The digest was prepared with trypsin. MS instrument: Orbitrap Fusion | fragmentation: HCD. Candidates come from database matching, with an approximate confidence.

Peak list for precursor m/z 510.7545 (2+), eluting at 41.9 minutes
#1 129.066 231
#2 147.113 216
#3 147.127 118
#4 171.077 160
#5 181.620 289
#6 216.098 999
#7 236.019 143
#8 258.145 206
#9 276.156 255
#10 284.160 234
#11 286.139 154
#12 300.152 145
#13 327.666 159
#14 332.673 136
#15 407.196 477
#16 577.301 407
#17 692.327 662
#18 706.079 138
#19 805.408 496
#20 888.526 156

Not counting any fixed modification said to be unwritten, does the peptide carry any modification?
No, there is none to report.

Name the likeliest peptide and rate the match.
  TNLDAVMEK	0.99

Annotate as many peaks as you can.
- 147.113: y1
- 216.098: b2
- 258.145: y2-H2O
- 276.156: y2
- 286.139: internal DAV
- 300.152: internal LDA
- 407.196: y3
- 577.301: y5
- 692.327: y6
- 805.408: y7

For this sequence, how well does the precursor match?
Since the calculated m/z is 510.7551, the error works out to -1.3 ppm.

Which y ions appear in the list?
y1, y2, y3, y5, y6 and y7.

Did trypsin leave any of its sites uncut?
Missed sites: 0.

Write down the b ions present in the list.
b2.